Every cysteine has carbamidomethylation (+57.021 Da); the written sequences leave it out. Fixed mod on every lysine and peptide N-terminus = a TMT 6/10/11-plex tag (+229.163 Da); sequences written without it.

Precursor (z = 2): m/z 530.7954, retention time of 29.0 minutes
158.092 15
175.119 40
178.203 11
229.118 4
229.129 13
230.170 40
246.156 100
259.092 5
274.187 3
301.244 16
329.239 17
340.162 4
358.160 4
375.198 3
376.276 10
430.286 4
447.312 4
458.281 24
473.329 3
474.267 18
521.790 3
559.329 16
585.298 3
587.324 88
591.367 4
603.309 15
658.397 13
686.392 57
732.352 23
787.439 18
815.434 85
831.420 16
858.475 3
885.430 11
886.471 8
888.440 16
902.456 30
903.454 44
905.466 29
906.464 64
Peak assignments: 158.09 y1-NH3; 175.12 y1; 229.12 internal EV; 229.13 y2-NH3; 230.17 cleaved tag; 246.16 y2; 259.09 internal EE; 301.24 a1; 329.24 b1; 358.16 internal EEV; 375.20 y3; 430.29 a2; 458.28 b2; 474.27 y4; 521.79 prec-H2O 2+; 559.33 a3; 585.30 y5-H2O; 587.32 b3; 603.31 y5; 658.40 a4; 686.39 b4; 732.35 y6; 787.44 a5; 815.43 b5; 858.48 a6; 886.47 b6
Best match: VEEVEAR, very strong, 99%
Modified residues: only the fixed ones | Calculated monoisotopic mass: 1059.5763 Da | Intensity explained: 72% | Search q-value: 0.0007 | Source protein: 5'-AMP-activated protein kinase catalytic subunit alpha-2 (Prkaa2, Q8BRK8) | Neutral mass: 1059.576 Da

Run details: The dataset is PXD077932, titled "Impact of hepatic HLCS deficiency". The sample was obtained from Mus musculus. Sample details: run type: fraction series; material: liver; genotype: Hlcs floxed; time: 24 h fasted; tmt mix: eGFP-injected control and iCre-injected Hlcs liver knockout; fraction: 15. Protease for the digest: trypsin. Instrument: Orbitrap Fusion Lumos (fragmentation by HCD).